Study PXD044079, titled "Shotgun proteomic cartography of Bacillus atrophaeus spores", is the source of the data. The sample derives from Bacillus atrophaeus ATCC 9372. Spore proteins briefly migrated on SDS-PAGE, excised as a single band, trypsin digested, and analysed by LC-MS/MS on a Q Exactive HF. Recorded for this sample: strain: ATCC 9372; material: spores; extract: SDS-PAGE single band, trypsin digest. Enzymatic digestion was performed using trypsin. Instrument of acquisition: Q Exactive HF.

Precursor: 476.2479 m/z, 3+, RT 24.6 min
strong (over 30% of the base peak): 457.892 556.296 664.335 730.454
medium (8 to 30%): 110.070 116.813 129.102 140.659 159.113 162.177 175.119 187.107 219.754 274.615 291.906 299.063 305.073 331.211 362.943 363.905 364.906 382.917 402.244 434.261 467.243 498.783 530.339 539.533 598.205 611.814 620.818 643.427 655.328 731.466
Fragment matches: 175.12 (y_1 +R) | 331.21 (y_3 +GV) | 402.24 (y_4 +A) | 530.34 (y_5 +K) | 643.43 (y_6 +L) | 730.45 (y_7 +S) | 434.26 (y_8²⁺ +H) | 498.78 (y_9²⁺ +E) | 556.30 (y_10²⁺ +D) | 620.82 (y_11²⁺ +E) | 664.34 (y_12²⁺ +S) | 187.11 (b_2 +VS) | 611.81 (y_11-H2O²⁺) | 655.33 (y_12-H2O²⁺) | 159.11 (a_2) | 110.07 (immonium H)
Top hit: VSEDEHSLKAGVR
Estimated probability: 99%
Calculated monoisotopic mass: 1425.7212 Da | Error: +0.5 ppm | Explained intensity: 61% | Backbone bonds with an ion: 11 of 12 | Organism: Bacillus atrophaeus | Measured neutral mass: 1425.722 Da